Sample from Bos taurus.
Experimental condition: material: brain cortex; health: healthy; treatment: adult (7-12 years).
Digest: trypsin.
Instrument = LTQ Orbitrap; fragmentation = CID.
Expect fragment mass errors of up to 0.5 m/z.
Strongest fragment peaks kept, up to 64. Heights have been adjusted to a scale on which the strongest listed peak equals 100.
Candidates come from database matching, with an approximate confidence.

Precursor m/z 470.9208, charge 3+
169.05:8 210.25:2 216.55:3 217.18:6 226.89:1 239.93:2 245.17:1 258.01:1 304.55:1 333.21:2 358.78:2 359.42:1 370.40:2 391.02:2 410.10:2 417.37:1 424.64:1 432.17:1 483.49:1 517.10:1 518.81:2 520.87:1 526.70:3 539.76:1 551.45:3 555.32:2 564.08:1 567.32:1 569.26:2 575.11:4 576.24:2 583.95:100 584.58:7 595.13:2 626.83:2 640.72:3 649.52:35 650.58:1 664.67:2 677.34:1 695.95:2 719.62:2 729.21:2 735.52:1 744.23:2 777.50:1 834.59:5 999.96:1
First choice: LMNSMVAEFLKK, near certain, 99%
Modified residues: none; Precursor error: -0.4 ppm; Matched intensity: 68%; Bonds covered: 5 of 11; Protein match: Adenylyl cyclase-associated protein (CAP2, A0A3Q1MG38); Stretches of unproven order: S4-M5, V6-A7, E8-K12
Peak annotations:
217.18,a2
370.40,y3-H2O
526.70,y9++
575.11,y10-H2O++
583.95,y10++
649.52,y11++
664.67,y5
834.59,y7